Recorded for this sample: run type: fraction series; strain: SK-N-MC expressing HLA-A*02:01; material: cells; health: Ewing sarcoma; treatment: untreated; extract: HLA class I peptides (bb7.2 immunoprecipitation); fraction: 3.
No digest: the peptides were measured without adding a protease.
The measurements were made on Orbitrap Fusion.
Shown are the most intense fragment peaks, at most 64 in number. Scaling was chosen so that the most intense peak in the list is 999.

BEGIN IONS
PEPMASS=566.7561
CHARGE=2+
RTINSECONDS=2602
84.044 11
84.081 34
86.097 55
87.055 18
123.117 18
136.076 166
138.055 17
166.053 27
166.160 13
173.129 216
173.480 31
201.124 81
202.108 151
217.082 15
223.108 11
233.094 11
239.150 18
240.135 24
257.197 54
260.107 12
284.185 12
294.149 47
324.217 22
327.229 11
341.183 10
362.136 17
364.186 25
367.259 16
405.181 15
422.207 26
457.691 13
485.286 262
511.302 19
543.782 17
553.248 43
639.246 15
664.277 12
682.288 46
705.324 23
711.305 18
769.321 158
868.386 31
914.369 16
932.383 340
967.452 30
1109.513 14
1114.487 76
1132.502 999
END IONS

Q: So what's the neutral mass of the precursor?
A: 1131.498 Da, i.e. (m/z − 1.00728) × 2.

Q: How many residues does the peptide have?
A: Residue count: 9.

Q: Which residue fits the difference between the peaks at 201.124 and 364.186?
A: A difference of 163.062 is observed; it matches tyrosine (Y), residue mass 163.063.

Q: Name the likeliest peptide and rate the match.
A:
1. SLYSEMQKM(ox) (99%)

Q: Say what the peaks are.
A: y1 +M(ox) (166.053), y2 +K (294.149), y3 +Q (422.207), y4 +M (553.248), y5 +E (682.288), y6 +S (769.321), y7 +Y (932.383), b2 +SL (201.124), b3 +Y (364.186), b6 +SEM (711.305), b8 +QK (967.452), y3-NH3 (405.181), y5-H2O (664.277), y6-CH4SO (705.324), y7-CH4SO (868.386), y7-H2O (914.369), y7-H2O 2+ (457.691), a2 (173.129), precursor (1132.502), int(SE) (217.082), int(MQ) (260.107), immonium E-H2O (84.044), immonium K-NH3 (84.081), immonium L/I (86.097), immonium Y (136.076)

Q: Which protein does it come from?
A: Osteopetrosis-associated transmembrane protein 1 (OSTM1, Q86WC4), residues 233 to 241.

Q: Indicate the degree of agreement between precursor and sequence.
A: The computed m/z is 566.7543; the error is therefore +3.2 ppm.

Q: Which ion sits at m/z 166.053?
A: m/z 166.053 is identified as y1, representing the last residue (M), charge 1+.

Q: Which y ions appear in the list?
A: y1, y2, y3, y4, y5, y6 and y7.